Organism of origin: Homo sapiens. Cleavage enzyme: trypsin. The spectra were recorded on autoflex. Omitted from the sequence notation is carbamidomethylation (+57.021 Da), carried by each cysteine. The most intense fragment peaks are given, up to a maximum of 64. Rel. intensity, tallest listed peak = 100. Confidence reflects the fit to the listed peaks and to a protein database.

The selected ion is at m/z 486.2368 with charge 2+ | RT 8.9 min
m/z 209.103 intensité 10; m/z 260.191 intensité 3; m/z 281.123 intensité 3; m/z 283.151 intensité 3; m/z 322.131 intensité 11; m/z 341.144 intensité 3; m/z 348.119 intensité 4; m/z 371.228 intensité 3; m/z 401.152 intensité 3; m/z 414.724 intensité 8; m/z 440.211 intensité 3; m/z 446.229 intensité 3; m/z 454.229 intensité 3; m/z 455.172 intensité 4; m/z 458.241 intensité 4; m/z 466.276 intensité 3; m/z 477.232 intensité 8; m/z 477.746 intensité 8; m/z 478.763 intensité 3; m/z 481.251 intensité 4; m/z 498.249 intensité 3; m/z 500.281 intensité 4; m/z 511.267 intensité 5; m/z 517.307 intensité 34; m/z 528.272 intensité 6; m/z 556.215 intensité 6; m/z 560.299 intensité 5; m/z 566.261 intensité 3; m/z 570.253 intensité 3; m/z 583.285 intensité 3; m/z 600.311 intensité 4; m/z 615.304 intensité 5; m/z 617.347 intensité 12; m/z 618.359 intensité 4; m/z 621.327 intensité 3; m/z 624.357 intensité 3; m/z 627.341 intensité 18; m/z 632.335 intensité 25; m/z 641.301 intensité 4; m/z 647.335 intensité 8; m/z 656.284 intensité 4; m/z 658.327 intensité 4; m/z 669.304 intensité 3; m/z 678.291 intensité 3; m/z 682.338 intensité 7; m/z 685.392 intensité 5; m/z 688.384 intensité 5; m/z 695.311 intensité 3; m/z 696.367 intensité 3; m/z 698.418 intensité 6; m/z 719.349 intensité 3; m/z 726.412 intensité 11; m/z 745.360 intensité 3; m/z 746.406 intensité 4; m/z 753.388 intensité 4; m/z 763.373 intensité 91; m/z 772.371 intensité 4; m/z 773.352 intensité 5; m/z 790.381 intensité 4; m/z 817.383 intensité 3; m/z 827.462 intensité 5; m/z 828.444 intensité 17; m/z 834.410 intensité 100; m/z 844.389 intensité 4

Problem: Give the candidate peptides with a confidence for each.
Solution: HAMDTLQR
How sure: 99%

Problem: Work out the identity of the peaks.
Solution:
m/z 834.410: y(7)
m/z 763.373: y(6)
m/z 517.307: y(4)
m/z 632.335: y(5)
m/z 322.131: b(3)-H2O
m/z 209.103: b(2)
m/z 477.232: p-H2O²⁺
m/z 556.215: b(5)
m/z 615.304: y(5)-NH3
m/z 500.281: y(4)-NH3
m/z 348.119: int MDT
m/z 455.172: b(4)
m/z 641.301: a(6)
m/z 817.383: y(7)-NH3
m/z 745.360: y(6)-H2O
m/z 669.304: b(6)

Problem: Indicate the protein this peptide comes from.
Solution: Metastasis-associated protein MTA2 (MTA2, O94776), residues 233 to 240.

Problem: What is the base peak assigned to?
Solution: The m/z 834.410 peak is y(7), meaning the last 7 residues (AMDTLQR), charge 1+.

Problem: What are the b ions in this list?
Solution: b2, b4, b5 and b6.

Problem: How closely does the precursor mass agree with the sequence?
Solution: The m/z should be 486.2400 in theory, so the error is -6.6 ppm.